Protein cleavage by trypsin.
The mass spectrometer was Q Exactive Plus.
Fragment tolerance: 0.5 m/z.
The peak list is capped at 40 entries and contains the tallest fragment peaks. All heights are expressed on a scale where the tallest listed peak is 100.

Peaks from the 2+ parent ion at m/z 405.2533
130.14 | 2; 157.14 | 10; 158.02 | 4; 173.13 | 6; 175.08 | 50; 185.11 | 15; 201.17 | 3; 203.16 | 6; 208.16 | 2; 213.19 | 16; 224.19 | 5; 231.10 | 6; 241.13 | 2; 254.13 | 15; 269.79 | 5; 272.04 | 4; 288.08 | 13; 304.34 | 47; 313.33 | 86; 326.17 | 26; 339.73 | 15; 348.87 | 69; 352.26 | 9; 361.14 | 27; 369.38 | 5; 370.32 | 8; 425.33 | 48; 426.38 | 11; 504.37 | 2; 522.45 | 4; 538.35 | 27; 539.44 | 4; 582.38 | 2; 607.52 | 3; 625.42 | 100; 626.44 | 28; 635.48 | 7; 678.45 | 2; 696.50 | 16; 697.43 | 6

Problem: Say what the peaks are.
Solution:
y1+ +R: 175.08
y2+ +L: 288.08
y3+ +H: 425.33
y4+ +I: 538.35
y4++: 269.79
y5+ +S: 625.42
y5++: 313.33
y6+ +A: 696.50
y6++: 348.87
b2+ +IA: 185.11
b3+ +S: 272.04
b5+ +IH: 522.45
b6+ +L: 635.48
y5-H2O++: 304.34
y6-H2O+: 678.45
y6-H2O++: 339.73
b3-H2O+: 254.13
b5-H2O+: 504.37
a2+ or y1-H2O+: 157.14
y3+ M+1: 426.38
y4+ M+1: 539.44
y5+ M+1: 626.44
y6+ M+1: 697.43

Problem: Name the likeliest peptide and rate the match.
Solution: IASIHLR
Conf.: 0.99

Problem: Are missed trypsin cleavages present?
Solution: No.